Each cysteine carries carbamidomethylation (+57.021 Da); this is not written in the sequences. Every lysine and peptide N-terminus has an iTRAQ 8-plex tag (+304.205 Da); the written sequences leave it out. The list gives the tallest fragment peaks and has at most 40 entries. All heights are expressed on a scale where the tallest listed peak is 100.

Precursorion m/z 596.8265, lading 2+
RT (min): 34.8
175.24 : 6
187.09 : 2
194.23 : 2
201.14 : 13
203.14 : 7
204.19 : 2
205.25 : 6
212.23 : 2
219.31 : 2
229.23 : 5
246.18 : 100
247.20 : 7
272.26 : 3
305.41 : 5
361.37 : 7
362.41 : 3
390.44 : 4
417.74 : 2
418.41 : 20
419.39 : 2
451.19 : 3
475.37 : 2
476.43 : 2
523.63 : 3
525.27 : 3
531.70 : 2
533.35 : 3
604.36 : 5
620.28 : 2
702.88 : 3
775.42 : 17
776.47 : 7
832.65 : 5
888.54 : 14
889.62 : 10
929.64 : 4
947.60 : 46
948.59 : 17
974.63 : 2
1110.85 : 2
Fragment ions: 175.24 y_1 +R, 246.18 y_2 +A, 361.37 y_3 +D, 775.42 y_7, 418.41 b_1 +L, 475.37 b_2 +G, 604.36 b_3 +E, 832.65 b_5 +VE, 947.60 b_6 +D, 229.23 y_2-17, 929.64 b_6-18, 390.44 a_1, 419.39 b_1 M+1, 776.47 y_7 M+1, 948.59 b_6 M+1
Top candidate: LGEVEDAR, 0.99
Calculated monoisotopic mass: 1191.6402 Da | Mass error: -1.5 ppm | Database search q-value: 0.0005 | Protein: Rhomboid domain containing 2 (Rhbdd2, D3ZQG3) | Location: 153-160 | Precursor neutral mass: 1191.638 Da

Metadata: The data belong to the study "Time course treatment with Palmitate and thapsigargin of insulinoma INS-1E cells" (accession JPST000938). Source organism: Rattus rattus. Conditions of this sample: material: INS-1E insulinoma cells; strain: INS-1E. The digestion used trypsin. Fragmentation was carried out by CID, with LTQ Orbitrap Velos as the instrument. Fragments were measured at unit resolution, so match them within 0.5 m/z.